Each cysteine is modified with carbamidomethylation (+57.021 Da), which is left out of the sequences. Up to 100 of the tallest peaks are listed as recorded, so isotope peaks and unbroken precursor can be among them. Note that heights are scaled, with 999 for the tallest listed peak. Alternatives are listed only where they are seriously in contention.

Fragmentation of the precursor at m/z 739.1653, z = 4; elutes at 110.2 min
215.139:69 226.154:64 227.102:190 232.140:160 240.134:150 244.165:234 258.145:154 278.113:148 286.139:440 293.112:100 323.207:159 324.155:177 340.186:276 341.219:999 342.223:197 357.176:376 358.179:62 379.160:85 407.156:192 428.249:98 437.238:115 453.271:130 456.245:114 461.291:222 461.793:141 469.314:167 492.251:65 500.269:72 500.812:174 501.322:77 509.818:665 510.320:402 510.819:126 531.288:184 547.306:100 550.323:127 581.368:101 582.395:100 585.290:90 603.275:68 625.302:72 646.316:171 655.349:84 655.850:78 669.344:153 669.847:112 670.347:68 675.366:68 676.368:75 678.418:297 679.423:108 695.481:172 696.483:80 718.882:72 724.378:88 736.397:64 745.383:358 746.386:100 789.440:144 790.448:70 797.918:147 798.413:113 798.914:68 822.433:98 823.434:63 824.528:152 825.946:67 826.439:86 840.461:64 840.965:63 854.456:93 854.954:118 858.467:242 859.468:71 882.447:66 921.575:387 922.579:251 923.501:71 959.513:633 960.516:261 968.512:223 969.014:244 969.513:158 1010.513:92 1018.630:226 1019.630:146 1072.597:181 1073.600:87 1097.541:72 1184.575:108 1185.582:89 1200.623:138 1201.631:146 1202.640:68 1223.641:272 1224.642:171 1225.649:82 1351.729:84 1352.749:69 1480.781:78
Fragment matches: 226.154 -> y2-H2O, 227.102 -> int. PE, 244.165 -> y2, 258.145 -> a3, 286.139 -> b3, 323.207 -> y3-H2O, 324.155 -> int. PPE, 340.186 -> int. PEL, 341.219 -> y3, 342.223 -> y3 M+1, 357.176 -> b4, 358.179 -> b4 M+1, 428.249 -> a5, 437.238 -> int. PPEL, 453.271 -> int. PELI, 456.245 -> b5, 461.291 -> y8 2+, 461.793 -> y8 2+ M+1, 469.314 -> y4, 500.812 -> y9-H2O 2+, 509.818 -> y9 2+, 510.320 -> y9 2+ M+1, 510.819 -> y9 2+ M+2, 550.323 -> int. PPELI, 581.368 -> int. PELIK, 582.395 -> y5, 585.290 -> b6, 669.344 -> b12 2+, 669.847 -> b12 2+ M+1, 670.347 -> b12 2+ M+2, 678.418 -> int. PPELIK, 679.423 -> int. PPELIK M+1, 695.481 -> y6, 696.483 -> y6 M+1, 718.882 -> b13 2+, 724.378 -> int. PIYNHV, 797.918 -> b15 2+, 798.413 -> b15 2+ M+1, 798.914 -> b15 2+ M+2, 824.528 -> y7, 854.456 -> b16 2+, 854.954 -> b16 2+ M+1, 921.575 -> y8, 922.579 -> y8 M+1, 959.513 -> b18-H2O 2+, 968.512 -> b18 2+, 969.014 -> b18 2+ M+1, 969.513 -> b18 2+ M+2, 1018.630 -> y9, 1019.630 -> y9 M+1, 1200.623 -> b11, 1201.631 -> b11 M+1, 1202.640 -> b11 M+2
Candidates: {"DGIAVEKPIYNHVTGLLDPPELIKPPK": "confident, 99%"}
PTMs: none | Chemical formula: C137H221N33O39 | Mass error: -0.1 ppm | Share of listed intensity explained: 67% | Backbone bonds with an ion: 17 of 26 | Neutral mass: 2952.632 Da | Order not shown by the fragments: D1-I3, K7-N11, T14-G15, L17-D18, P26-K27
Likely also present: GGYEITIVDALDGR [z=2] - 232.140 -> y2, 278.113 -> b3, 407.156 -> b4, 531.288 -> y5, 646.316 -> y6, 745.383 -> y7, 858.467 -> y8, 1072.597 -> y10

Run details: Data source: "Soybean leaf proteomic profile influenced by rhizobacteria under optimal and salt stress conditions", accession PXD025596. Sampled organism(s): Glycine max. The sample: material: leaf; setting: growth chamber, vermiculite; time: 28 days after planting. The protease here was trypsin. The spectra were recorded on Q Exactive HF.